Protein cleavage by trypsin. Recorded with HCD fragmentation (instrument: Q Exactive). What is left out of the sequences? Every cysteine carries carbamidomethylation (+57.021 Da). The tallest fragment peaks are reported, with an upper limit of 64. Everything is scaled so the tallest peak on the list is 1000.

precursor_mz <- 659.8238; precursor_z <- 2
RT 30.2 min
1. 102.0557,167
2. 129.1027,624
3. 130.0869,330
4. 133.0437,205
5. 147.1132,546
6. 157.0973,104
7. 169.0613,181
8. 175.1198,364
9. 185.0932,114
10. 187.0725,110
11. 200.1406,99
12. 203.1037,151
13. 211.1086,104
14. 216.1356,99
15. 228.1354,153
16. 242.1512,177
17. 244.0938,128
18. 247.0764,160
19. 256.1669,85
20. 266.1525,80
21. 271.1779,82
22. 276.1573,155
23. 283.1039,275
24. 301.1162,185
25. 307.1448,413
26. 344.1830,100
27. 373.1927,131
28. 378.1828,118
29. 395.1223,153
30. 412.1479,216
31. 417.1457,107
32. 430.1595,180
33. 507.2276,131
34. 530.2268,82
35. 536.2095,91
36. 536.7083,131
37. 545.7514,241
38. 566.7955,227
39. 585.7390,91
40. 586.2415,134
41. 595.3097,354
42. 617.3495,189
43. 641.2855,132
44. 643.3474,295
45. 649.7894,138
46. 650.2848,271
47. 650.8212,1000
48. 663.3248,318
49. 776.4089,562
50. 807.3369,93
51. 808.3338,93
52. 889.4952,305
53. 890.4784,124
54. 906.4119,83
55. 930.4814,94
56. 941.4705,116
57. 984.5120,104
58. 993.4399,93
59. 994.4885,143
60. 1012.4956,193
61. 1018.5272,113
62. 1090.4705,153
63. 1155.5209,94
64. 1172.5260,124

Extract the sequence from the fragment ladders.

The precursor at m/z 659.8238 with charge 2+ has a neutral mass of 1317.633 Da.

y-ion series, C-terminus onward, starting at 19.018 (water plus a proton):
y1 147.1132: +128.0954 = K
y2 307.1448: +160.0316 = C(+57.02)
y3 378.1828: +71.0380 = A
y4 507.2276: +129.0448 = E
y5 663.3248: +156.0972 = R
y6 776.4089: +113.0841 = L/I
y7 889.4952: +113.0863 = L/I
y8 1018.5272: +129.0320 = E
Delta mass, final y ion to intact peptide (MH+): 300.11 = possibly H + Y, or N + W

With a proton (1.007) as the starting point, the b ladder from the N-terminus reads:
b(n) 187.0725: +186.0652 = possibly W, or A + D, or E + G
b(n) 301.1162: +114.0437 = N
b(n) 430.1595: +129.0433 = E
b(n) 941.4705: +511.3110 = a gap of unknown composition
b(n) 1012.4956: +71.0251 = A
b(n) 1172.5260: +160.0304 = C(+57.02)
Final b -> MH+ less water: 128.10 = K

From these steps alone: {186.0652}NELLREACK. Read L as L or I.

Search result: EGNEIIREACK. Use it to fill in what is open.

186.0652 = EG (calculated 186.064)
Calculated mass 1317.635 Da; observed 1317.633 Da.

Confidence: almost certain
Peak labels: 102.0557 -> a1, 129.1027 -> y1-H2O, 130.0869 -> y1-NH3, 133.0437 -> immonium C(cam), 147.1132 -> y1, 169.0613 -> b2-H2O, 187.0725 -> b2, 244.0938 -> internal NE, 283.1039 -> b3-H2O, 301.1162 -> b3, 307.1448 -> y2, 378.1828 -> y3, 412.1479 -> b4-H2O, 430.1595 -> b4, 507.2276 -> y4, 566.7955 -> y9++, 595.3097 -> y10++, 650.8212 -> p-H2O++, 663.3248 -> y5, 776.4089 -> y6, 889.4952 -> y7, 941.4705 -> b8, 984.5120 -> a9, 994.4885 -> b9-H2O, 1012.4956 -> b9, 1018.5272 -> y8, 1155.5209 -> b10-NH3, 1172.5260 -> b10